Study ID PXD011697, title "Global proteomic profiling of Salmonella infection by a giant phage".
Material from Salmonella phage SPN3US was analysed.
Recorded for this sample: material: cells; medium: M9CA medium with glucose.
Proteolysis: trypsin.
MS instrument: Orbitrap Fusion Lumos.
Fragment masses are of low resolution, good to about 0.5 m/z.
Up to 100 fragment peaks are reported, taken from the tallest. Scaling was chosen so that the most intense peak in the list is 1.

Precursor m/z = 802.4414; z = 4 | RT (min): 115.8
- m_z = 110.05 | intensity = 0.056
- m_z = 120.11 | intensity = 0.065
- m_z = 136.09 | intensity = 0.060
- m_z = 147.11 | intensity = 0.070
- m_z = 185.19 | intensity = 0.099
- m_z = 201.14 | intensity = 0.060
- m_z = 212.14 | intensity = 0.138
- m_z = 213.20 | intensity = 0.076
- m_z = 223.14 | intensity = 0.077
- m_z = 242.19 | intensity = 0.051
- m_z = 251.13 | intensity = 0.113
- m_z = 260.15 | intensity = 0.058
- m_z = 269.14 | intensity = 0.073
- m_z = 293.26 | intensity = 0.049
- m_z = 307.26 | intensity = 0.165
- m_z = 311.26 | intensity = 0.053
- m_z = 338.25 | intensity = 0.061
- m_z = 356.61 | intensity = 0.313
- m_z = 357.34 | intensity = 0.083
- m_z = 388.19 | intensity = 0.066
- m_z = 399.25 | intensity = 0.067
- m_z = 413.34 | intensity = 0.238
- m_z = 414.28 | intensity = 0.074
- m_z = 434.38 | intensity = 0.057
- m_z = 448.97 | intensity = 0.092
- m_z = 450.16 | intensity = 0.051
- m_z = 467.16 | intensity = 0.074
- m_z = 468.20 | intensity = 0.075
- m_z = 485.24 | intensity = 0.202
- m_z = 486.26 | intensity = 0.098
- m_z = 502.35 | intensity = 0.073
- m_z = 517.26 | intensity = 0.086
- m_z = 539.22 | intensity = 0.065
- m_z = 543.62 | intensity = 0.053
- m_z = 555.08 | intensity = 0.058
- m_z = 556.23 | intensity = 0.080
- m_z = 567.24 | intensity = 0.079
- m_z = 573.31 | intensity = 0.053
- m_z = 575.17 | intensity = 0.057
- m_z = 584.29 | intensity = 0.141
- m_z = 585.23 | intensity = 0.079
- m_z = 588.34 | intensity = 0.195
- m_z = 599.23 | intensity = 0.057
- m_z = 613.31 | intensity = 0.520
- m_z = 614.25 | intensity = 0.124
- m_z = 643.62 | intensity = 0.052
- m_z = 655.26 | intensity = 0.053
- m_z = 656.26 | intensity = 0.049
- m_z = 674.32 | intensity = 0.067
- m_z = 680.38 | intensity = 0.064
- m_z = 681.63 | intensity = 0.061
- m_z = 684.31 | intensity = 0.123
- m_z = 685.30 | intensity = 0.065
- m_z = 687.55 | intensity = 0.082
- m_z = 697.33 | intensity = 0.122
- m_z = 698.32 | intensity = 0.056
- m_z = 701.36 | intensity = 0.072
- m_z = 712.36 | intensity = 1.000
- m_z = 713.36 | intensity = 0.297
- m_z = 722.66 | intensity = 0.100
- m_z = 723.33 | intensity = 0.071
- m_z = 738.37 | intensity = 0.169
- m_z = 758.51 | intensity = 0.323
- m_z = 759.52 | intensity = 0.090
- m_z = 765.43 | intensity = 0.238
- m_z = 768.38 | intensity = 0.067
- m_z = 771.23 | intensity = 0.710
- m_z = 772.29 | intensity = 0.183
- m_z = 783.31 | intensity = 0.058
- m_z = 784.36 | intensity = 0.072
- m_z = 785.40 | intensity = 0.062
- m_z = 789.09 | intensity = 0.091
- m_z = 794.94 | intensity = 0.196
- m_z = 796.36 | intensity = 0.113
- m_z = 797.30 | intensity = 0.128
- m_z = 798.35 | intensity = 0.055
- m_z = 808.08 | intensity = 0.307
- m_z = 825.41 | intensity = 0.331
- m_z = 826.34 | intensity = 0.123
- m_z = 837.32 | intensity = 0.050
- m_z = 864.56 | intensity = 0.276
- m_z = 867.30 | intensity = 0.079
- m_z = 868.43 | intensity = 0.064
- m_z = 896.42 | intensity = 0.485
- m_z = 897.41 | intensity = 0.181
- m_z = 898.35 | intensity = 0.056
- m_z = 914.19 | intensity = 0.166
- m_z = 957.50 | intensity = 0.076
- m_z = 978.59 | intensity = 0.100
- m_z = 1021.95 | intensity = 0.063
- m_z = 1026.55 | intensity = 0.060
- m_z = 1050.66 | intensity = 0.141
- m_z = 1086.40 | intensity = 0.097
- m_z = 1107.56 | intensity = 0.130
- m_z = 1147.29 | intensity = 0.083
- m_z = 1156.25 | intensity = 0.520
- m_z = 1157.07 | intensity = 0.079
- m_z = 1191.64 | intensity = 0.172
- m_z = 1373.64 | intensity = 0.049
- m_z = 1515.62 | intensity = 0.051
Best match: HIYAQVIAPNGSEVLVAASTVEK[Carbamidomethyl]AIAEQLK - fairly confident, 90%
Formula: C143H236N38O45 | Calculated monoisotopic mass: 3205.7347 Da | Mass error: +0.6 ppm | Order not shown by the fragments: H1-I2, Y3-A4, P9-N10, G11-S12, S19-E22, K23-A24
Fragment assignments:
136.09	Imm-Y
147.11	y1
223.14	a2
242.19	y2-18
251.13	b2
260.15	y2
307.26	b5^2
356.61	b6^2
388.19	y3
413.34	b7^2
448.97	b8^2
467.16	b4-18
485.24	b4
517.26	y4
588.34	y5
613.31	b5
614.25	b5 isotope
684.31	a6 or y6-17
687.55	y12^2
701.36	y6
712.36	b6
713.36	b6 isotope
758.51	y14^2
771.23	y22^3
794.94	y23^3
808.08	y15^2
825.41	b7
826.34	b7 isotope
864.56	y16^2
896.42	b8
897.41	b8 isotope
914.19	y17^2
957.50	y8
978.59	y18^2
1050.66	y20^2
1107.56	b10 or y21^2
1147.29	y22-18^2
1156.25	y22^2
1191.64	y23^2
1373.64	y12